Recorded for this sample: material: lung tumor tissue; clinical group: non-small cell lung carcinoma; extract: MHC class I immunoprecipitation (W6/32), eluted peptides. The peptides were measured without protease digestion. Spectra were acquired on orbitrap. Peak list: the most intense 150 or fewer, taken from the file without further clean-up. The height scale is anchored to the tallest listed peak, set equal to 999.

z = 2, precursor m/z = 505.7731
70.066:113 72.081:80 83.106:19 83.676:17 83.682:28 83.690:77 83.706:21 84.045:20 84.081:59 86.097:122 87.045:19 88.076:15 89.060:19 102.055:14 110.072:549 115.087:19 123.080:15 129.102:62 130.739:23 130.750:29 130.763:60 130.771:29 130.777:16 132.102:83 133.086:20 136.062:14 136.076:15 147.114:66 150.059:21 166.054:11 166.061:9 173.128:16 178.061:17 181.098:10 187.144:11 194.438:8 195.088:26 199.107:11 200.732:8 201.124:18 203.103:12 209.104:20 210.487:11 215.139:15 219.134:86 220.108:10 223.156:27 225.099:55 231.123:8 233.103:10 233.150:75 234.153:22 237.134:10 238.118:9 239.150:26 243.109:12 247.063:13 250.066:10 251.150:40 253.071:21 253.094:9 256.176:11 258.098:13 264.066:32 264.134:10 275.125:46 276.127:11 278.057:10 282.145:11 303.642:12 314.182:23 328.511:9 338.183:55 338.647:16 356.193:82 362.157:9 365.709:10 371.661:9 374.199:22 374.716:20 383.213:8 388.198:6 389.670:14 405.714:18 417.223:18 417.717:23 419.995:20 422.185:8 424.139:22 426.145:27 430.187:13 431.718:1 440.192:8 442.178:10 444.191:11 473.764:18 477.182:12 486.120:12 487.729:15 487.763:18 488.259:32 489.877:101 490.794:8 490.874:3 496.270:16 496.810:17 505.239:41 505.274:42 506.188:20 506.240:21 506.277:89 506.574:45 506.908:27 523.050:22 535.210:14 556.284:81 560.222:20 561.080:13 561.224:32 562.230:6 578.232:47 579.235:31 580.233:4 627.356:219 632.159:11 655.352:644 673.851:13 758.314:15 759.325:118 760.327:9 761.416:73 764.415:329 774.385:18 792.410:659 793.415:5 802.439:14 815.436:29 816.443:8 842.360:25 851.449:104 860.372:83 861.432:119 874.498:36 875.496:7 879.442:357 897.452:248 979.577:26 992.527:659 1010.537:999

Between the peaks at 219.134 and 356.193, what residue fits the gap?
The two peaks differ by 137.059; this matches histidine (H), residue mass 137.059.

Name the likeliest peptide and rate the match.
#1 VRENGVHSL, probability 95%

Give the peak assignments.
imm(V) 72.081, imm(E-H2O) 84.045, imm(L/I) 86.097, imm(E) 102.055, imm(H) 110.072, y1 132.102, y2-H2O 201.124, y2 219.134, b2-NH3 239.150, b2 256.176, y3-H2O 338.183, y3 356.193, b7-NH3^2 388.198, b5 556.284, a6 627.356, b6 655.352, a7 764.415, b7 792.410, b7 iso1 793.415, a8 851.449, b8-H2O 861.432, b8 879.442, p 1010.537

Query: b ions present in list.
b2, b5, b6, b7 and b8.